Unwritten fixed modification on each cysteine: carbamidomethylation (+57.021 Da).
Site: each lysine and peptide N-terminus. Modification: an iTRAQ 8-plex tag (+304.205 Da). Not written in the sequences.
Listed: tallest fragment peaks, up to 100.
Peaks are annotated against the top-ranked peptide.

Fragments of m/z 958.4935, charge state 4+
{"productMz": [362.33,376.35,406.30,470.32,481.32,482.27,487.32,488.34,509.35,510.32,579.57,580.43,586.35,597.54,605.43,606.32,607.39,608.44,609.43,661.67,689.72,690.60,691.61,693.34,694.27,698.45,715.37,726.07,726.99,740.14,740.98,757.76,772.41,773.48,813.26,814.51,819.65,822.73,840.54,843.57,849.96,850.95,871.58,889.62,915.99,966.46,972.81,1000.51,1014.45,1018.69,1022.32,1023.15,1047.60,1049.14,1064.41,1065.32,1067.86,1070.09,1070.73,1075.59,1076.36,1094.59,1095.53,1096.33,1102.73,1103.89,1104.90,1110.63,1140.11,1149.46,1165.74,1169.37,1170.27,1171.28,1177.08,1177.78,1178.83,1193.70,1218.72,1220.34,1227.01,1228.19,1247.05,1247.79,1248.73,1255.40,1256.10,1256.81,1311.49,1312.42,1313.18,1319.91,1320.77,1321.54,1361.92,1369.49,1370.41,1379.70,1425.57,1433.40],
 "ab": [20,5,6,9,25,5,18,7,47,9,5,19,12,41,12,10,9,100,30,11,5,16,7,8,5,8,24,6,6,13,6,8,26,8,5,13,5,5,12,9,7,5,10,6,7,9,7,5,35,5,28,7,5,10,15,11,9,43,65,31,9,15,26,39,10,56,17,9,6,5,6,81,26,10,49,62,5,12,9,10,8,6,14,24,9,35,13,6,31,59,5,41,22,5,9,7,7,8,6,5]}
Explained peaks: b3 = 608.44; y15^2 = 1103.89; y16^2 = 1177.08; b2 = 509.35; b8^2 = 597.54; y19^2 = 1319.91; y18^2 = 1255.40; y24^3 = 1075.59; b3 iso1 = 609.43; y14^2 = 1022.32; a2 = 481.32; b1 = 362.33; a3 = 580.43; b7 or b17^2 = 1094.59; b8 = 1193.70; b6 = 966.46; b2 iso1 = 510.32; y17^2 = 1227.01; y5 = 693.34; b10 = 1379.70; y20^2 = 1369.49; y13^2 = 972.81; y21^2 = 1433.40; b5 = 819.65
Likeliest peptide: GFVPNM[Oxidation]QVEGVFYVNDALEKLM[Dioxidation]FEELR, probability 0.80; else GFVP[Oxidation]NMQVEGVFYVNDALEKLM[Dioxidation]FEELR, probability 0.05; else none of these, probability 0.15
From protein: RNA-splicing ligase RtcB homolog (Rtcb, Q6AYT3)
Position in protein: 25-51

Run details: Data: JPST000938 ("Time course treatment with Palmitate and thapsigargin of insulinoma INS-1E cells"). The material is from Rattus rattus. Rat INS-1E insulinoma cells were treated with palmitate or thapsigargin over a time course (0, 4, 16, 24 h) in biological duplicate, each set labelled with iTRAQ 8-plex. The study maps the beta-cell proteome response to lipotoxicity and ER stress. The sample: material: INS-1E insulinoma cells; strain: INS-1E. Protease: trypsin. Mass spectrometer LTQ Orbitrap Velos, fragmentation CID. Fragments were measured at unit resolution, so match them within 0.5 m/z.